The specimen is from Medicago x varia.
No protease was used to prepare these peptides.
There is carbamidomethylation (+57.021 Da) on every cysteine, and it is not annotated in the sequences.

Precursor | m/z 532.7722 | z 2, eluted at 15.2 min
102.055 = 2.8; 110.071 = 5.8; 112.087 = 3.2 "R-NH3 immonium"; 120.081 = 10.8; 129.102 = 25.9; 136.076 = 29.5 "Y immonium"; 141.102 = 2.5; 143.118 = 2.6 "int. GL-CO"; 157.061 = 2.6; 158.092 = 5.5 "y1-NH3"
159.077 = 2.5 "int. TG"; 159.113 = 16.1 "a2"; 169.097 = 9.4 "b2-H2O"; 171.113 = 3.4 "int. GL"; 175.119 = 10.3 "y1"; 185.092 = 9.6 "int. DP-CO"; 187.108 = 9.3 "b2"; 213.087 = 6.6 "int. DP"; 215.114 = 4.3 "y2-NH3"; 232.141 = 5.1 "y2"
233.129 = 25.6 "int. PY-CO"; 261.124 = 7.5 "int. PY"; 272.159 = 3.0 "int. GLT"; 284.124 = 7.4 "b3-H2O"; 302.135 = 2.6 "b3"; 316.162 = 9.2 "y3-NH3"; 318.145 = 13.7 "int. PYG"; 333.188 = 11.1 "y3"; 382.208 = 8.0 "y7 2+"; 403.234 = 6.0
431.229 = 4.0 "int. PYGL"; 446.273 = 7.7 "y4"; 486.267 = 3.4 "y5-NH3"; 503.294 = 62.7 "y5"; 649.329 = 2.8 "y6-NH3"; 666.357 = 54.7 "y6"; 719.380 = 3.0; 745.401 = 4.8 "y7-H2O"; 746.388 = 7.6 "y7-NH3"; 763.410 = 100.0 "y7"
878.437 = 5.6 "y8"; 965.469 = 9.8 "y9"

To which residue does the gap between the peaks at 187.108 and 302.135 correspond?
The gap equals 115.027 and corresponds to aspartate (D), which has a residue mass of 115.027.

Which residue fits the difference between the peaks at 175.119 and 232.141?
Observed difference: 57.022. Matching residue: glycine (G). Residue mass: 57.021.

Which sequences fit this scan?
#1 VSDPYGLTGR - confident, 99%

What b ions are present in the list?
b2 and b3.

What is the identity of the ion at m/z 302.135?
At m/z 302.135 the ion is b3, which denotes the first 3 residues (VSD), charge 1+.

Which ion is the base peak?
The peak at m/z 763.410 comes from y7, that is, the last 7 residues (PYGLTGR), charge 1+.